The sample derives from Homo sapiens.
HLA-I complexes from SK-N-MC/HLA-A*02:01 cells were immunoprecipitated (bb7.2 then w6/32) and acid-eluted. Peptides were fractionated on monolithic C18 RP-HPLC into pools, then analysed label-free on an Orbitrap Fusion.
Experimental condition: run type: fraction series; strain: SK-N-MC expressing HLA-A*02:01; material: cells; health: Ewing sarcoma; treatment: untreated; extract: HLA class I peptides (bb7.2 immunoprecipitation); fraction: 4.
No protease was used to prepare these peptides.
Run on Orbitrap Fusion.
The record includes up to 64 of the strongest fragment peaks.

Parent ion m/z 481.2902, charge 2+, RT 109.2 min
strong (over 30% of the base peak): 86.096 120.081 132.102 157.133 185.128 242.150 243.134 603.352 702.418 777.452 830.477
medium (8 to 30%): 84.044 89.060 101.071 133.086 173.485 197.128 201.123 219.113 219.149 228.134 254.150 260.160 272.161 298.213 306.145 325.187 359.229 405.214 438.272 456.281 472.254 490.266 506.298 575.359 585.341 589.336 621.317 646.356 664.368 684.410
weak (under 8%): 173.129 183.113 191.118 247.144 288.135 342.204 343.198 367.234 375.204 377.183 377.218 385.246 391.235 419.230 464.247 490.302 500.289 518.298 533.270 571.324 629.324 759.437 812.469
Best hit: ALLSAFVQL
Probability correct: 99%
Mods: none
Elemental formula: C46H76N10O12
Precursor mass error: +1.5 ppm
Share of listed intensity explained: 86%
Cleavages seen: 7 of 8
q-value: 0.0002
Protein: Transformation/transcription domain-associated protein (TRRAP, Q9Y4A5)
Location: 2609-2617
Organism: Homo sapiens
Observed mass: 960.566 Da
Identified fragments:
| m/z | ion |
|---|---|
| 84.044 | Imm-Q-NH3 |
| 86.096 | Imm-L/I |
| 101.071 | Imm-Q |
| 120.081 | Imm-F |
| 132.102 | y1 |
| 157.133 | a2 |
| 173.129 | LS-CO internal |
| 183.113 | LS-H2O internal |
| 185.128 | b2 |
| 191.118 | AF-CO internal |
| 201.123 | LS internal |
| 219.113 | AF internal |
| 219.149 | FV-CO internal |
| 228.134 | VQ internal |
| 242.150 | y2-H2O |
| 243.134 | y2-NH3 |
| 247.144 | FV internal |
| 254.150 | LSA-H2O internal |
| 260.160 | y2 |
| 272.161 | LSA internal |
| 288.135 | SAF-H2O internal |
| 298.213 | b3 |
| 306.145 | SAF internal |
| 342.204 | y3-NH3 |
| 359.229 | y3 |
| 367.234 | b4-H2O |
| 375.204 | FVQ internal |
| 385.246 | b4 |
| 405.214 | SAFV internal |
| 419.230 | LSAF internal |
| 438.272 | b5-H2O |
| 456.281 | b5 |
| 506.298 | y4 |
| 575.359 | a6 |
| 585.341 | b6-H2O |
| 603.352 | b6 |
| 646.356 | y6-H2O |
| 664.368 | y6 |
| 684.410 | b7-H2O |
| 702.418 | b7 |
| 759.437 | y7-H2O |
| 777.452 | y7 |
| 812.469 | b8-H2O |
| 830.477 | b8 |